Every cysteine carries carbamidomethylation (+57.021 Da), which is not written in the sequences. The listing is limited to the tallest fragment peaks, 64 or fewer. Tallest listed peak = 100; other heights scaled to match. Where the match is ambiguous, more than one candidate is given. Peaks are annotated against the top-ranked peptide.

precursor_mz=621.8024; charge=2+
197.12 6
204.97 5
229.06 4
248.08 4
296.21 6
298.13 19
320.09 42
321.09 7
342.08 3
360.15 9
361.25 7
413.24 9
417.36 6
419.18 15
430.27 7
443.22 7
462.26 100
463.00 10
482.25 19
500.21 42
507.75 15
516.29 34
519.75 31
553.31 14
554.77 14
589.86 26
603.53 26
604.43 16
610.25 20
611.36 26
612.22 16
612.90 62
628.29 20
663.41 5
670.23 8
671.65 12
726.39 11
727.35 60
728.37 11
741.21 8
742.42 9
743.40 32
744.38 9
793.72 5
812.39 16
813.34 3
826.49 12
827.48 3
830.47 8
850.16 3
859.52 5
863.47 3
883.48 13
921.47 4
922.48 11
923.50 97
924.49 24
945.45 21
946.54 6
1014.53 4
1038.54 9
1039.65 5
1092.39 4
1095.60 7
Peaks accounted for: b2 at 204.97 | y2 at 298.13 | b3 at 320.09 | y3 at 413.24 | y8(2+) at 462.26 | y4-18 at 482.25 | y4 at 500.21 | b5 at 516.29 | y9(2+) at 519.75 | y5-18 at 610.25 | y5-17 at 611.36 | precursor-18(2+) at 612.90 | y5 at 628.29 | b7-17 at 726.39 | y6 at 727.35 | y6+i at 728.37 | b7 at 743.40 | b7+i at 744.38 | b8-18 at 812.39 | y7 at 826.49 | y7+i at 827.48 | b8 at 830.47 | y8 at 923.50 | y8+i at 924.49 | b9 at 945.45 | b9+i at 946.54 | y9 at 1038.54 | y9+i at 1039.65 | b10 at 1092.39 | y10 at 1095.60
Peptide: FGDPVVQSDM[Oxidation]K[Label:2H(4)]
Probability: 99%
PTMs: oxidation on M10 and a SILAC label on K11
Calculated mass: 1241.5900 Da
Error: +0.2 ppm
Cleavages seen: 10 of 10
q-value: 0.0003
Organism: Homo sapiens
Measured neutral mass: 1241.590 Da

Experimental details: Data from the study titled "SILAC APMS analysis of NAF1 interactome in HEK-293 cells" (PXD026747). Taxon: Homo sapiens. Sample details: strain: Flp-In T-REx 293; material: cells; time: 3 h induction. Protease: trypsin. The measurements were made on LTQ Orbitrap Elite. Expect fragment mass errors of up to 0.5 m/z.